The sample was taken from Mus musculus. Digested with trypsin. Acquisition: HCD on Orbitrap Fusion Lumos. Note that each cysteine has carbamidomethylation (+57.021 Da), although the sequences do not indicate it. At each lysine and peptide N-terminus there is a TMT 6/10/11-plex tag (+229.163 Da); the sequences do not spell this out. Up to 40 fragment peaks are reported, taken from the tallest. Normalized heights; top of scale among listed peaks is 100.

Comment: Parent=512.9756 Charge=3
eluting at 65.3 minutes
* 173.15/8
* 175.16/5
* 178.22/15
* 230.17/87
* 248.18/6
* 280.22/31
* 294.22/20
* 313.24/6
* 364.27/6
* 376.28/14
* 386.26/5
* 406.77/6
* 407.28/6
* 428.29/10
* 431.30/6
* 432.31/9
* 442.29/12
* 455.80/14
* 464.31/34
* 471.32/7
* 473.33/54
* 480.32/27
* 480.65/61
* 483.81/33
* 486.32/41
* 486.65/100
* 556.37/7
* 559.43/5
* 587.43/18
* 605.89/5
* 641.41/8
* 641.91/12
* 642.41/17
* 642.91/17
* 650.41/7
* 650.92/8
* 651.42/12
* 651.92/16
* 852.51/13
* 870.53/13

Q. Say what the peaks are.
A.
- y1, 376.28
- y2, 473.33
- b1, 587.43
- b1++, 294.22
- b4++, 406.77
- b5++, 442.29
- y3-H3PO4, 556.37
- y7-H3PO4, 852.51
- b6-H3PO4++, 483.81
- a1, 559.43
- precursor-H3PO4+++, 480.32
- cleaved tag, 230.17
- b4++ isotope, 407.28

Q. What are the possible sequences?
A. KPAGAT[Phospho]PK [0.99]

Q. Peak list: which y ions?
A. y1 and y2.